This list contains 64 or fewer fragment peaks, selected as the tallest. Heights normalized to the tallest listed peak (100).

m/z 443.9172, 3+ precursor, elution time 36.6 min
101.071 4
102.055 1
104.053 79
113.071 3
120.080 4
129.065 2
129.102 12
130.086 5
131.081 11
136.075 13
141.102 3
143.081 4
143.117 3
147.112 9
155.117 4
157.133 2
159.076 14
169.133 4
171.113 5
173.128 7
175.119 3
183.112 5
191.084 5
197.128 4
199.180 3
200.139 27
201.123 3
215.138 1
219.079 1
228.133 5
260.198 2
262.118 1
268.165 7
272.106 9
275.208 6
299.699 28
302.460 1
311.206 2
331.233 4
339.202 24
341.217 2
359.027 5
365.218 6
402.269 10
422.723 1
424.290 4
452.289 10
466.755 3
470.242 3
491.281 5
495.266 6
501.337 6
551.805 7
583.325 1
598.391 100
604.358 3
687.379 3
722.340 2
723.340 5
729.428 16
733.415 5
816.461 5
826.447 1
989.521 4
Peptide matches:
1. NILGAQELTDKK (99%)
Mods: none
Elemental formula: C57H100N16O20
Error: -0.2 ppm
Cleavages seen: 8 of 11
Fragment matches:
  147.112 y1
  275.208 y2
  491.281 y4
  604.358 y5
  733.415 y6
  466.755 y8(2+)
  989.521 y9
  495.266 y9(2+)
  551.805 y10(2+)
  228.133 b2
  341.217 b3
  129.102 y1-18
  130.086 y1-17
  422.723 y7-17(2+)
  200.139 a2
  101.071 immonium Q
  102.055 immonium E
Looks chimeric with: ASMPVAAIK [z=2] - b2 159.076, y2 260.198, y3 331.233, y4 402.269, y5 501.337, y6 598.391, y7 729.428, y8 816.461

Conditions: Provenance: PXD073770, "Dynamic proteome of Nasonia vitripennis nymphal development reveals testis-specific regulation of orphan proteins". Species sampled: Nasonia vitripennis. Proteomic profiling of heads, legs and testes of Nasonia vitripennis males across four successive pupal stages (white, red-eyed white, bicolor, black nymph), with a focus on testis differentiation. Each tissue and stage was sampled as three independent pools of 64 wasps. Proteins were proteolysed with trypsin. For these measurements the instrument was Q Exactive HF.